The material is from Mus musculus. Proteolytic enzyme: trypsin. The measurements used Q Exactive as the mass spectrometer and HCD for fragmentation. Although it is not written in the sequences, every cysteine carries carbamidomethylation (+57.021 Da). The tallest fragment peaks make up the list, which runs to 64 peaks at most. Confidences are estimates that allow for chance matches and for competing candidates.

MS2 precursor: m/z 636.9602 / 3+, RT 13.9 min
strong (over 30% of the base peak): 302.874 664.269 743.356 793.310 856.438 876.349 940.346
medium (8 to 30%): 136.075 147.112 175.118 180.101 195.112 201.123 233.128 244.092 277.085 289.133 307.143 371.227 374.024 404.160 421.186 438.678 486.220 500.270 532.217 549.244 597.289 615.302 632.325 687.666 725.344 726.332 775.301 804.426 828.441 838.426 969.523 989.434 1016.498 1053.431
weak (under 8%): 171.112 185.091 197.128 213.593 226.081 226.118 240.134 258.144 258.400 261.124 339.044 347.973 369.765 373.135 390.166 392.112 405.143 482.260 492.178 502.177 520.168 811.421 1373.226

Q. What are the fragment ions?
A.
147.112  y1
244.092  DQ internal
261.124  IM(+15.99) internal
277.085  M(+15.99)E internal
289.133  y2-H2O
307.143  y2
371.227  b3
373.135  EDQ internal
390.166  IM(+15.99)E internal
392.112  M(+15.99)ED internal
404.160  y3-NH3
421.186  y3
482.260  b4-H2O
486.220  EDQI internal
500.270  b4
502.177  EEDQ internal
520.168  M(+15.99)EDQ internal
532.217  y4-NH3
549.244  y4
597.289  b5-H2O
615.302  b5
664.269  y5
725.344  b6-H2O
726.332  b6-NH3
743.356  b6
775.301  y6-H2O
793.310  y6
828.441  a7
838.426  b7-H2O
856.438  b7
876.349  y7-CH4SO
940.346  y7
969.523  b8
989.434  y8-CH4SO
1053.431  y8

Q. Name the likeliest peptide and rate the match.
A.
#1 KLEEDQIIM(+15.99)EDQNCK, 98%

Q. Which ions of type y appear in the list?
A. y1, y2, y3, y4, y5, y6, y7 and y8.

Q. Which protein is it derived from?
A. Myosin-9 (Myh9, Q8VDD5), residues 975 to 989.

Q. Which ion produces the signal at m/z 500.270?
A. The identity of the m/z 500.270 peak is b4: the first 4 residues (KLEE), charge 1+.

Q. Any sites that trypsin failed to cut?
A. 1 in total, after K1.